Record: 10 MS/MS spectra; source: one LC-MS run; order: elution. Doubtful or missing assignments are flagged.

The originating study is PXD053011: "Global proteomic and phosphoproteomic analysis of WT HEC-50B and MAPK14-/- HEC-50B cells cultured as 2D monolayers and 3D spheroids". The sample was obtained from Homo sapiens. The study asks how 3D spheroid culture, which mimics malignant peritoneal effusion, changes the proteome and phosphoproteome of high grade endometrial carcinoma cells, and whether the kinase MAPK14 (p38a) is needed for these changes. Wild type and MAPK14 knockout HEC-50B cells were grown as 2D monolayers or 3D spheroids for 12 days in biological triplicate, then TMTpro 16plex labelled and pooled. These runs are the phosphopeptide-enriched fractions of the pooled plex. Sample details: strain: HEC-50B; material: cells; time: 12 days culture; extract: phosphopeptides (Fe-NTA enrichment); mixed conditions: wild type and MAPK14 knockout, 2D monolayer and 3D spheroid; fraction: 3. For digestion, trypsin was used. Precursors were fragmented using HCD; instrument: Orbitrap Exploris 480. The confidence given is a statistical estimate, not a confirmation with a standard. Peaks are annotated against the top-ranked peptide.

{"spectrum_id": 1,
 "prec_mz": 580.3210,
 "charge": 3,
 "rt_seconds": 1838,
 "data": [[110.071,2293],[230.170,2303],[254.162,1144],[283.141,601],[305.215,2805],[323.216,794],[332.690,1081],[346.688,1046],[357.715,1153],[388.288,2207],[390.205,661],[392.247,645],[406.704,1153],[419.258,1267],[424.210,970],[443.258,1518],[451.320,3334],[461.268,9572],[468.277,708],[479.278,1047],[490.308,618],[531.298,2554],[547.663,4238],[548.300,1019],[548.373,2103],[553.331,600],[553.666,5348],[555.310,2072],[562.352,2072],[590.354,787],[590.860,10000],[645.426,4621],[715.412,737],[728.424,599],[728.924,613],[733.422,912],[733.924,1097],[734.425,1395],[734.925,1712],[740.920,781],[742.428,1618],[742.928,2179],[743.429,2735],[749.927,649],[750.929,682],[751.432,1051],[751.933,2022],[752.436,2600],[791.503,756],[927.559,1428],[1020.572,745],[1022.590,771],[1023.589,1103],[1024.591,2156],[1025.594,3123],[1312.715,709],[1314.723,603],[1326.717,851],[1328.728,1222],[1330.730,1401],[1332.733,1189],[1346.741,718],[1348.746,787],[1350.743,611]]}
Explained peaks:
mz,ion
283.141,int PGQ
305.215,tag ion
323.216,y3++
357.715,b4-H3PO4++
392.247,b1
406.704,b4++
451.320,y1
461.268,b2-H3PO4
547.663,prec-H3PO4+++
548.373,y2
590.860,y8++
645.426,y3
927.559,y6
Potential peptides: {"[TMTpro]-SS[Phospho]PRPGQPPK[TMTpro]": "99%"}
Protein match: Claudin-2 (CLDN2, P57739); Stretches of unproven order: P3-R4, P5-Q7

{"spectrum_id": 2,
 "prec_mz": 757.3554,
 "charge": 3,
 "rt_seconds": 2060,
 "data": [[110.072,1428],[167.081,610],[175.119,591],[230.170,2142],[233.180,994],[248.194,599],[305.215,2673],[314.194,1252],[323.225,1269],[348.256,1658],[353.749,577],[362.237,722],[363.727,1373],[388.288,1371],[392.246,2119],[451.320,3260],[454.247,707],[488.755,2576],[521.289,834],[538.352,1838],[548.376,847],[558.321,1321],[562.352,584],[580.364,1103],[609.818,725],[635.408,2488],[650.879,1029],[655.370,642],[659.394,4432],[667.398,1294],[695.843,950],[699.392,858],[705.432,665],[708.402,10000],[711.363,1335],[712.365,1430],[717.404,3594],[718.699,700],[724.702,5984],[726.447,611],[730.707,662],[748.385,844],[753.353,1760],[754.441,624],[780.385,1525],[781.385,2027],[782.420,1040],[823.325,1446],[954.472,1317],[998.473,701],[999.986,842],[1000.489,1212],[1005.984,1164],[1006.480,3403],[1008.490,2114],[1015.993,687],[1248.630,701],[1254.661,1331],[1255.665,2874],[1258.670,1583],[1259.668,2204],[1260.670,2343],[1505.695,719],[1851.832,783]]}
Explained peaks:
mz,ion
305.215,tag ion
392.246,b1
451.320,y1
454.247,b5++
488.755,b6-H3PO4++
521.289,b2
538.352,y2
609.818,b8-H3PO4++
667.398,y3
695.843,b10-H3PO4++
724.702,prec-H3PO4+++
753.353,b11-H3PO4++
782.420,y4
954.472,y6
1505.695,b11-H3PO4
Potential peptides: {"[TMTpro]-SERTES[Phospho]LEGDDESK[TMTpro]": "90%"}
Protein match: Zinc finger CCCH domain-containing protein 13 (ZC3H13, Q5T200); Stretches of unproven order: R3-E5, S6-E8, G9-D10

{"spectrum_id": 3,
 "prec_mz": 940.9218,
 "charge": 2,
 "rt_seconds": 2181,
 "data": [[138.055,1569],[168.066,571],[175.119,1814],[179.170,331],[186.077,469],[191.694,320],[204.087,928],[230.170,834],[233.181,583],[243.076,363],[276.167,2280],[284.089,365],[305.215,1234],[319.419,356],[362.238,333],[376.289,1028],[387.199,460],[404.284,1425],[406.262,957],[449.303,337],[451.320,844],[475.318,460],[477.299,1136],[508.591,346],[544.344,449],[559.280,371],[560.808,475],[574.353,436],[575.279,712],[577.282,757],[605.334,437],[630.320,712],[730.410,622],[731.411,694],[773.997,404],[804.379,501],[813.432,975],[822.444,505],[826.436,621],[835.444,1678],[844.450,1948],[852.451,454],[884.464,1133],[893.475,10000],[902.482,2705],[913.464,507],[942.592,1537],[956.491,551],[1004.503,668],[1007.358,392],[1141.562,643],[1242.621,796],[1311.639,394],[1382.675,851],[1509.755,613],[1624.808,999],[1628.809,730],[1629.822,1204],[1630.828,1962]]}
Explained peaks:
mz,ion
175.119,y1
276.167,y2
305.215,tag ion
406.262,b1
449.303,a2
477.299,b2
574.353,b3
575.279,y5
730.410,b5-H3PO4
Potential peptides: {"[TMTpro]-TAPSS[Phospho]PLTS[Phospho]PSDTR": "50%", "[TMTpro]-TAPS[Phospho]SPLTS[Phospho]PSDTR": "20%", "[TMTpro]-TAPSS[Phospho]PLT[Phospho]SPSDTR": "5%"}
Too few site-determining ions to place the modification firmly.

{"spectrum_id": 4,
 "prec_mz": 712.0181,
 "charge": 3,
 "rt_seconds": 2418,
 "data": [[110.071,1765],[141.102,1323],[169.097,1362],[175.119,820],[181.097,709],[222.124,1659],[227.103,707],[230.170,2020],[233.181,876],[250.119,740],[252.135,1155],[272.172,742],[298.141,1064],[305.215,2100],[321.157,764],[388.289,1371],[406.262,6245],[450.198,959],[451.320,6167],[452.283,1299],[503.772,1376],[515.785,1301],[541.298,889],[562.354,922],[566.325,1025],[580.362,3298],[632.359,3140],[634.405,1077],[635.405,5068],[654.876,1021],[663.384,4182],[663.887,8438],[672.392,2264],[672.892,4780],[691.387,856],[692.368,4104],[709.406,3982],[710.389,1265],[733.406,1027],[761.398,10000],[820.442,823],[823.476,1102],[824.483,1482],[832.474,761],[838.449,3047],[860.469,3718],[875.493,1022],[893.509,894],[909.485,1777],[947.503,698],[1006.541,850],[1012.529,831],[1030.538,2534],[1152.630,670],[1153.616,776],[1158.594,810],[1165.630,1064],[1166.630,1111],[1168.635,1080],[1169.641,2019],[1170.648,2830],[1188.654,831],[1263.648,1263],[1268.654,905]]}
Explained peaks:
mz,ion
141.102,int PA-CO
169.097,int PA
227.103,int PE
298.141,int PAE
305.215,tag ion
406.262,b1
451.320,y1
503.772,y6++
562.354,y2-H2O
580.362,y2
632.359,b3
709.406,y3
733.406,a4
761.398,b4
820.442,y4-H2O
832.474,a5
838.449,y4
860.469,b5
909.485,y5
947.503,b6
1006.541,y6
1030.538,b7-H3PO4
Potential peptides: {"[TMTpro]-TPEEVST[Phospho]PAEEEK[TMTpro]": "95%"}
Protein match: Ankyrin-2 (ANK2, Q01484); Stretches of unproven order: P2-E3

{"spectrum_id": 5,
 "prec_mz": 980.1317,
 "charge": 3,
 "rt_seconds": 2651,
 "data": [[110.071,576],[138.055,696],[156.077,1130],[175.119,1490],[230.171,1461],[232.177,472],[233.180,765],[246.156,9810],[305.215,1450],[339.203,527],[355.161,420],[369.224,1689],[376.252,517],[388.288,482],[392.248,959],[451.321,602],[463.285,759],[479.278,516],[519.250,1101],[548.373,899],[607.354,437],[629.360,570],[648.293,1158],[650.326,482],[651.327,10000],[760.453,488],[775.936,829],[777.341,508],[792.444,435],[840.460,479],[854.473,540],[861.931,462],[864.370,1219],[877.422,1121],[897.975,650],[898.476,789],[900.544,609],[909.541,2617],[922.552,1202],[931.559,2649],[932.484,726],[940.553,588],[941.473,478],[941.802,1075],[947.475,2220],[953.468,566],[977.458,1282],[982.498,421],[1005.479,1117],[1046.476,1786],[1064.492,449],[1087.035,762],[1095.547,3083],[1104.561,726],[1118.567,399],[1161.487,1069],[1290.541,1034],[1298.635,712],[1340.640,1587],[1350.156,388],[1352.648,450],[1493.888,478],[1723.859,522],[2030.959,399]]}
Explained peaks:
mz,ion
175.119,y1
246.156,y2
305.215,tag ion
355.161,int PEQ
392.248,b1
479.278,b2
519.250,y5
648.293,y6
651.327,b4
775.936,b9++
777.341,y7
840.460,b10++
861.931,y13-H3PO4++
864.370,y8
877.422,b6
897.975,b11++
898.476,b11++ 13C
900.544,int PEQIK[TMTpro]
932.484,b12-H3PO4++
947.475,prec-H3PO4+++
977.458,y9
982.498,y15-H3PO4++
1005.479,b7
1046.476,y10-H3PO4
1095.547,y17-H3PO4++
1118.567,b8
1290.541,y12-H3PO4
Potential peptides: {"[TMTpro]-SSGDPEQIK[TMTpro]EDS[Phospho]LSEESADAR": "99%"}
Protein match: Serine/threonine-protein kinase RIO2 (RIOK2, Q9BVS4); Stretches of unproven order: G3-D4, P5-E6, S17-D19

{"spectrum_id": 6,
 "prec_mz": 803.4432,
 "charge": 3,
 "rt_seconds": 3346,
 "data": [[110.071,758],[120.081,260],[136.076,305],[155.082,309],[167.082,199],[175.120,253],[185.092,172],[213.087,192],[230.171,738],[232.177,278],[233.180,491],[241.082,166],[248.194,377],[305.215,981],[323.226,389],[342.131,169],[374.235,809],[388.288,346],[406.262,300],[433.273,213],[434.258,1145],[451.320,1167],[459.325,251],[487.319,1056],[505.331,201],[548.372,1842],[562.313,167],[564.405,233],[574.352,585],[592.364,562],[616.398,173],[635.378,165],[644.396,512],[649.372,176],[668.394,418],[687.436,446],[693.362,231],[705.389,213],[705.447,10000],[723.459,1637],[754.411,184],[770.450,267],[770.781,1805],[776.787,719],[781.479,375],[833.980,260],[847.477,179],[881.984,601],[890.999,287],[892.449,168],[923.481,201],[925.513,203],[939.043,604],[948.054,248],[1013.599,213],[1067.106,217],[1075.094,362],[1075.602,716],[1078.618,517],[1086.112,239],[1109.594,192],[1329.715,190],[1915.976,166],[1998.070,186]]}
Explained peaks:
mz,ion
305.215,tag ion
406.262,a1
434.258,b1
451.320,y1
548.372,y2
616.398,a3
644.396,b3
649.372,b9++
770.781,prec-H3PO4+++
833.980,y13-H3PO4++
847.477,b13++
881.984,b14-H3PO4++
939.043,y15-H3PO4++
1013.599,y7-H3PO4
Potential peptides: {"[TMTpro]-EPLPGLTREPVAES[Phospho]PK[TMTpro]": "90%"}
Protein match: Leukocyte receptor cluster member 8 (LENG8, Q96PV6); Stretches of unproven order: P2-L3, P4-E9, P10-E13

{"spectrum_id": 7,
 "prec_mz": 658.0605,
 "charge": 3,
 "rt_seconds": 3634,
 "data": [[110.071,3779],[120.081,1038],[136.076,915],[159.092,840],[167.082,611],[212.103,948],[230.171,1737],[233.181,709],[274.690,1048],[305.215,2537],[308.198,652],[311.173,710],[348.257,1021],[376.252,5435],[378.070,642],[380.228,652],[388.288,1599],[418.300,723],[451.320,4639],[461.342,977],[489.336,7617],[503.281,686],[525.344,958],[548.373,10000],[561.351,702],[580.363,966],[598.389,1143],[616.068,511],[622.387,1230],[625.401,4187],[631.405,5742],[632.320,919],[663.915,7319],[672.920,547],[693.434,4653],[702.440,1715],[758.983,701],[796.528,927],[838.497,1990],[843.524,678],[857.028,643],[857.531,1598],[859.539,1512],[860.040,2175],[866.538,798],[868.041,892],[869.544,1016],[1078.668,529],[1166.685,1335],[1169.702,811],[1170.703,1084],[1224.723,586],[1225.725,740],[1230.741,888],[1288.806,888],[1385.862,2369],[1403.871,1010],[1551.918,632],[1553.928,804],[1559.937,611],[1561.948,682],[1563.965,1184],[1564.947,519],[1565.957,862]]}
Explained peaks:
mz,ion
274.690,y2++
305.215,tag ion
308.198,int LPP
348.257,a1
376.252,b1
451.320,y1
461.342,a2
489.336,b2
525.344,b7++
548.373,y2
561.351,int PPLPR
625.401,prec-H3PO4+++
631.405,y3-H3PO4
663.915,b10-H3PO4++
693.434,y10-H3PO4++
796.528,b5
1078.668,y7-H3PO4
1288.806,y9-H3PO4
1385.862,y10-H3PO4
Potential peptides: {"[TMTpro]-ALPPLPRPPT[Phospho]PK[TMTpro]": "99%"}
Protein match: NAD-dependent protein deacylase sirtuin-6 (SIRT6, Q8N6T7); Stretches of unproven order: P3-L5, P6-R7, P8-T10

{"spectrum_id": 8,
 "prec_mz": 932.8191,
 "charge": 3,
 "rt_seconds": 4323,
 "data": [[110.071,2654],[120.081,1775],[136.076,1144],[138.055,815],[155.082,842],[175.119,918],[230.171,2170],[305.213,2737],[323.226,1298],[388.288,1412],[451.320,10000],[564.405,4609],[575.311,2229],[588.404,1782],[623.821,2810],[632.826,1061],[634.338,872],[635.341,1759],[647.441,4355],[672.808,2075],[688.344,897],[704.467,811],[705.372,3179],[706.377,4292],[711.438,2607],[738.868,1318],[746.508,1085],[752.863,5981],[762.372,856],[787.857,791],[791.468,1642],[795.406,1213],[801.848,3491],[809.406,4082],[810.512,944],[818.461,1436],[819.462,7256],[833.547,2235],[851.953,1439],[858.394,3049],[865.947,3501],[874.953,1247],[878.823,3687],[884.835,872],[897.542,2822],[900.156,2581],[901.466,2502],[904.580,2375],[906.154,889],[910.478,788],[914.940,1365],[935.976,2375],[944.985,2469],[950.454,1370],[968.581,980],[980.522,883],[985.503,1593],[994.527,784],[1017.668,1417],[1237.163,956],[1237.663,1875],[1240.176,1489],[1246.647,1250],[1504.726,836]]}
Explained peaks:
mz,ion
305.213,tag ion
451.320,y1
564.405,y2
575.311,b3-H3PO4
623.821,b9-H3PO4++
647.441,y3-CH4SO
672.808,b9++
688.344,b10-H3PO4++
711.438,y3
746.508,y4-CH4SO
752.863,b11-H3PO4++
801.848,b11++
809.406,b12-H3PO4++
810.512,y4
833.547,y5-CH4SO
858.394,b12++
865.947,b13-H3PO4++
897.542,y5
900.156,prec-H3PO4+++
901.466,b14-H3PO4++
904.580,y6-CH4SO
914.940,b13++
944.985,b15-H3PO4++
950.454,b14++
968.581,y6
1017.668,y7-CH4SO
1504.726,b11-H3PO4
Potential peptides: {"[TMTpro]-S[Phospho]NSGRELTDEEILASVM[Oxidation]IK[TMTpro]": "45%", "[TMTpro]-SNS[Phospho]GRELTDEEILASVM[Oxidation]IK[TMTpro]": "40%", "[TMTpro]-SNSGRELT[Phospho]DEEILASVM[Oxidation]IK[TMTpro]": "10%"}
Too few site-determining ions to place the modification firmly.
Protein match: WD repeat-containing protein 44 (WDR44, Q5JSH3)

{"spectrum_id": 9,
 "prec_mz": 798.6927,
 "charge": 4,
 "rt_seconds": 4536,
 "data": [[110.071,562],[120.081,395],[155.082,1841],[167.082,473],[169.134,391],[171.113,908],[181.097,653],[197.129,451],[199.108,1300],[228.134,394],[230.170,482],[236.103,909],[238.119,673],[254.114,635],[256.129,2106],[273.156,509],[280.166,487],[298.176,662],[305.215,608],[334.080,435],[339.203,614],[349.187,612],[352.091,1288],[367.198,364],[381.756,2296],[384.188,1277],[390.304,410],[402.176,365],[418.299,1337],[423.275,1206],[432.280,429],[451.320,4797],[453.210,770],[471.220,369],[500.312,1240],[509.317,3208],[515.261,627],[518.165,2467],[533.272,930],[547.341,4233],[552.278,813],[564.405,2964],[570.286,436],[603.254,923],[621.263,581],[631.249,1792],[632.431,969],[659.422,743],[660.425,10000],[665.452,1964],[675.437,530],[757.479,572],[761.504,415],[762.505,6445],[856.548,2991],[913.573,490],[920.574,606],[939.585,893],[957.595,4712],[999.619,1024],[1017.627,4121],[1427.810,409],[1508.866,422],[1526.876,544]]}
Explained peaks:
mz,ion
155.082,int PG
169.134,int PV-CO
171.113,int TP-CO
181.097,int TP-H2O
197.129,int PV
199.108,int TP
238.119,int PTG-H2O
256.129,int PTG
280.166,int PVT-H2O
298.176,int PVT
305.215,tag ion
334.080,int PSS[Phospho]-H2O
352.091,int PSS[Phospho]
381.756,y4++
384.188,int PTGQ
390.304,a1
418.299,b1
423.275,y5-H2O++
432.280,y5++
451.320,y1
471.220,int PTGQS
500.312,y7-H2O++
509.317,y7++
547.341,b2
564.405,y2
570.286,int PTGQSV
632.431,a3
660.425,b3
665.452,y3
757.479,b4
762.505,y4
856.548,b5
920.574,y6
939.585,b6-H2O
957.595,b6
999.619,y7-H2O
1017.627,y7
1427.810,b11
1508.866,b12-H2O
1526.876,b12
Potential peptides: {"[TMTpro]-IEIPVTPTGQSVPSS[Phospho]PSIPGTPTLK[TMTpro]": "65%", "[TMTpro]-IEIPVTPTGQSVPS[Phospho]SPSIPGTPTLK[TMTpro]": "15%", "[TMTpro]-IEIPVTPTGQSVPSSPS[Phospho]IPGTPTLK[TMTpro]": "15%"}
Too few site-determining ions to place the modification firmly.
Protein match: mRNA (2'-O-methyladenosine-N(6)-)-methyltransferase (PCIF1, Q9H4Z3)

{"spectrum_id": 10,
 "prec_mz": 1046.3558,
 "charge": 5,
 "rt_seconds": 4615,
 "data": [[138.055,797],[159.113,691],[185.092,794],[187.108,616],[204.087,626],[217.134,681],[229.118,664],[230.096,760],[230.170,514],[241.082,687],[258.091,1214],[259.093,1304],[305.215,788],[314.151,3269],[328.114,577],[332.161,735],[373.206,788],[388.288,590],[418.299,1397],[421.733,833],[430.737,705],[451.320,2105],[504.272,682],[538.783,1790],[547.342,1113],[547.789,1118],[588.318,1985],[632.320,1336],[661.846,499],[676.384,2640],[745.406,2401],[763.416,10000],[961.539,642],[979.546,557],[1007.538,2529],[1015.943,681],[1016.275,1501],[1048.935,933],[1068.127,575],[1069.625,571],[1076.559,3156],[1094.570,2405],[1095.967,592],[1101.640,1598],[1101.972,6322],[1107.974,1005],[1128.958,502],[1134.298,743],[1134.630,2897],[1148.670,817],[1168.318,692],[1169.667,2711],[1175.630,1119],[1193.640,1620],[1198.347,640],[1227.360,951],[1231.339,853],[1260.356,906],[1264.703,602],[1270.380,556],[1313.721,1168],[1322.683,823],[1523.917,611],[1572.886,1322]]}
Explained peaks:
mz,ion
305.215,tag ion
314.151,int SPF-H2O
332.161,int SPF
418.299,b1
451.320,y1
547.342,b2
676.384,b3
745.406,b4-H2O
763.416,b4
979.546,a6
1007.538,b6
1076.559,b7-H2O
1094.570,b7
1134.298,y25+++
1134.630,y25+++ 13C
1169.667,y8-H3PO4
1175.630,b8-H2O
1193.640,b8
1322.683,b9
Potential peptides: {"[TMTpro]-IEESPFSVEESSTTPC[Carbamidomethyl]PLLTGGRPLPTLEVK[TMTpro]PPDRPSS[Phospho]K[TMTpro]": "50%", "[TMTpro]-IEESPFSVEESSTTPC[Carbamidomethyl]PLLTGGRPLPTLEVK[TMTpro]PPDRPS[Phospho]SK[TMTpro]": "25%"}
Too few site-determining ions to place the modification firmly.